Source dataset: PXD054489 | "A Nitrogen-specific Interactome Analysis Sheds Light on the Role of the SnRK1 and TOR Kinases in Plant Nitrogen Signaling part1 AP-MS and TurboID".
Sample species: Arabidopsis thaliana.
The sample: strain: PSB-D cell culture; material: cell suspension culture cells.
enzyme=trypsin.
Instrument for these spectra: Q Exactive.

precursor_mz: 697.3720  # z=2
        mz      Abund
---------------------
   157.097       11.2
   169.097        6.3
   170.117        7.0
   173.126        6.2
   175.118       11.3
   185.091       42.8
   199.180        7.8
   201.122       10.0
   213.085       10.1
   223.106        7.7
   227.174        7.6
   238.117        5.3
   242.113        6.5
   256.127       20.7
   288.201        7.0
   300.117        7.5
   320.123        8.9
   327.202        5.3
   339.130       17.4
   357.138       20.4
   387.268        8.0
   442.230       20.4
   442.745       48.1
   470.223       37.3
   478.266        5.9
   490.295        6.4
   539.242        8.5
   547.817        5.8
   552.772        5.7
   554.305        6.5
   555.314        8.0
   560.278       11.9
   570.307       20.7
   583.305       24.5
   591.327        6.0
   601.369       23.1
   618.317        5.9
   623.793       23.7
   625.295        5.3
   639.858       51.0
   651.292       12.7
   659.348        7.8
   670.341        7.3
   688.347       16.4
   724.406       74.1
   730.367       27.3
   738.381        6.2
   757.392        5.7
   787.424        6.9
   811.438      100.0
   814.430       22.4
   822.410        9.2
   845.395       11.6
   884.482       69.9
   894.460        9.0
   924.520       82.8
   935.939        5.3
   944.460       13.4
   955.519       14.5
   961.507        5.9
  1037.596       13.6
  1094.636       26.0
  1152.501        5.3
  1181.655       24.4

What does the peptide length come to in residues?
Residues: 13.

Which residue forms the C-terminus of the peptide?
R (arginine).

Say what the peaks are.
175.118: y1
490.295: y4
724.406: y6
811.438: y7
924.520: y8
1037.596: y9
547.817: y10^2
1181.655: y11
591.327: y11^2
639.858: y12^2
213.085: b2
300.117: b3
357.138: b4
470.223: b5
583.305: b6
670.341: b7
339.130: b4-H2O
185.091: a2
442.230: a5
555.314: a6
173.126: int(LS-CO)
199.180: int(LL-CO)
201.122: int(LS)
227.174: int(LL)
242.113: int(PSG)

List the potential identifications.
DPSGLLSPHTITR - 0.99

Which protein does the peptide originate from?
Probable cinnamyl alcohol dehydrogenase 1 (CAD1, Q9CAI3), residues 18 to 30; number of other genes with the same peptide: 1.

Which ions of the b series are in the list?
b2, b3, b4, b5, b6 and b7.

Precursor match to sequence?
The error is -4.8 ppm relative to the theoretical m/z of 697.3753.